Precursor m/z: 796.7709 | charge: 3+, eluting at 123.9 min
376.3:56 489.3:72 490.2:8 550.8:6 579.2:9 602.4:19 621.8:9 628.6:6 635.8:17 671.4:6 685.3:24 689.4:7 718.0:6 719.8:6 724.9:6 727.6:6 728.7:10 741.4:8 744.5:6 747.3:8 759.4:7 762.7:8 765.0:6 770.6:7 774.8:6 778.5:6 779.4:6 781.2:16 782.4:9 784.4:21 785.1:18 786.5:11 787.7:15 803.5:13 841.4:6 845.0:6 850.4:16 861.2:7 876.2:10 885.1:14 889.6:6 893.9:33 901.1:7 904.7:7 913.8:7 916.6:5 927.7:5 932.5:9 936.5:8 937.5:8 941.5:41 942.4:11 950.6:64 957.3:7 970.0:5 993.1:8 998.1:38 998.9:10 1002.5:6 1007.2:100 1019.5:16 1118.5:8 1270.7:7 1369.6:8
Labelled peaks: 376.3 is y1; 489.3 is y2; 490.2 is y2 isotope; 550.8 is b11^2+; 579.2 is b12^2+; 602.4 is y3; 635.8 is b13^2+; 671.4 is y4-H2O; 685.3 is b14^2+; 689.4 is y4; 719.8 is b15-H2O^2+; 728.7 is b15^2+; 784.4 is b16-H2O^2+; 786.5 is y5-NH3; 803.5 is y5; 841.4 is b17-H2O^2+; 850.4 is b17^2+; 885.1 is b18-H2O^2+; 893.9 is b18^2+; 932.5 is y6; 937.5 is b10; 941.5 is b19-H2O^2+; 950.6 is b19^2+; 998.1 is b20-H2O^2+; 1002.5 is y7-NH3; 1007.2 is b20^2+; 1019.5 is y7; 1118.5 is y8; 1369.6 is b14
Proposed peptide: VGSHITGGDIYGIVSENSLIK[+229.1629] (prob. 99%)
Modifications: a TMT 6/10/11-plex tag on K21; Formula: C103[13C]4H175N26[15N]O34; Monoisotopic mass: 2387.2899 Da; Intensity explained: 70%; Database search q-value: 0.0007; From protein: V-type proton ATPase catalytic subunit A (ATP6V1A, P38606); Protein's organism: Homo sapiens; Observed mass: 2387.291 Da; Order not shown by the fragments: V1-I10

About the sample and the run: Organism: Homo sapiens. Digestion was done with trypsin. Peptides were fragmented with CID and the spectra were recorded on Orbitrap Fusion. Expect fragment mass errors of up to 0.5 m/z.